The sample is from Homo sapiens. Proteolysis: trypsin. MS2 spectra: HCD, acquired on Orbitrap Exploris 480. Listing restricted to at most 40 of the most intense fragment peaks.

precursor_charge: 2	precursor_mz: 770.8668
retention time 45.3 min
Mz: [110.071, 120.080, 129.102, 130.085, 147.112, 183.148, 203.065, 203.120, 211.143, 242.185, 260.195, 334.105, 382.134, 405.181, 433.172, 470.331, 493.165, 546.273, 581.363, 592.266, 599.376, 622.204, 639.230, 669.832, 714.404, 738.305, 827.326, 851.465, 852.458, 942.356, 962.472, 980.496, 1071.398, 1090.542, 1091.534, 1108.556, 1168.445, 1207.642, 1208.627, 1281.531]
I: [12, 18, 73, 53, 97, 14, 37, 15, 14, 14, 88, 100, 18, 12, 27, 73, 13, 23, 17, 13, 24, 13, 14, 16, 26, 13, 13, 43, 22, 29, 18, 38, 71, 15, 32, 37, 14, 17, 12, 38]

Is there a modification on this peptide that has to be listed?
None to report.

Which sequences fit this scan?
SDMVQEHDEPILK, 99%

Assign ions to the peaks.
334.105 (b3), 147.112 (y1), 260.195 (y2), 470.331 (y4), 129.102 (y1-H2O), 1071.398 (b9), 130.085 (y1-NH3), 851.465 (y7), 1281.531 (b11), 980.496 (y8), 1108.556 (y9), 203.065 (b2), 1091.534 (y9-NH3), 942.356 (b8), 433.172 (b4), 714.404 (y6), 599.376 (y5), 546.273 (y9-NH3++), 382.134 (int(EHD)), 581.363 (y5-H2O), 669.832 (y11++), 1090.542 (y9-H2O), 183.148 (int(PI-CO)), 211.143 (int(PI)), 242.185 (y2-H2O), 1168.445 (b10), 827.326 (b7), 110.071 (immonium H), 405.181 (a4)